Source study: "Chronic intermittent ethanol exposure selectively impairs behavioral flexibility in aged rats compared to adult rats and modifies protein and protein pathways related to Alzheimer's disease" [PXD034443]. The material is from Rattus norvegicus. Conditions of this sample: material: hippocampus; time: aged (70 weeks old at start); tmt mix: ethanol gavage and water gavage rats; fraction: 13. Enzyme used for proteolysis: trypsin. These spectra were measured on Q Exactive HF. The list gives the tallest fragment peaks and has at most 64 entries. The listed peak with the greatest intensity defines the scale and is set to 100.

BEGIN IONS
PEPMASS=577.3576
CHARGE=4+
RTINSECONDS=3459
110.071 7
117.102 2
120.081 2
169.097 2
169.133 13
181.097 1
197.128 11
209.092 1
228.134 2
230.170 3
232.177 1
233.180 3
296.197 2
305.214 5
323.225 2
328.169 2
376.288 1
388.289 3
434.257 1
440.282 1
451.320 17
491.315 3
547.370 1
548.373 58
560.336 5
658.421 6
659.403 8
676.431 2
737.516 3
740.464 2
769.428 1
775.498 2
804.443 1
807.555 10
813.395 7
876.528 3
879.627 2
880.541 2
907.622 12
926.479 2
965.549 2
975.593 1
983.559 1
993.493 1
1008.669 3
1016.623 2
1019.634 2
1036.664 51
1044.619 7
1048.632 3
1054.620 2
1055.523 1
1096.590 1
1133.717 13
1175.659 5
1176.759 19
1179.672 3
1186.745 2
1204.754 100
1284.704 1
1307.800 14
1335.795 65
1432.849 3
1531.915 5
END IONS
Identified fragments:
ion	m/z
y(1) +K(tmtpro)	451.320
y(2) +P	548.373
y(3) +Q	676.431
y(4) +V	775.498
b(1) +(tmtpro)-K(tmtpro)	737.516
b(3) +AV	907.622
b(4) +E	1036.664
b(5) +P	1133.717
b(6) +A	1204.754
b(7) +M	1335.795
b(8) +P	1432.849
b(9) +V	1531.915
y(3)-H2O	658.421
y(3)-NH3	659.403
b(4)-NH3	1019.634
b(6)-H2O	1186.745
a(3)	879.627
a(4)	1008.669
a(6)	1176.759
a(7)	1307.800
int(PA)	169.097
int(PV-CO)	169.133
int(PV)	197.128
int(VQ)	228.134
int(PVV)	296.197
int(MPV)	328.169
whole tag	305.214
Plausible peptides: {"(tmtpro)-K(tmtpro)AVEPAMPVVQPK(tmtpro)": 0.99}
Chemical formula: C87[13C]21H183N19[15N]6O26S
Calculated mass: 2305.4013 Da
Precursor mass error: -0.0 ppm
Backbone bonds with an ion: 11 of 12
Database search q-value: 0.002
Taxon: Rattus norvegicus
Measured neutral mass: 2305.401 Da
Residues the ladder does not order: A2-V3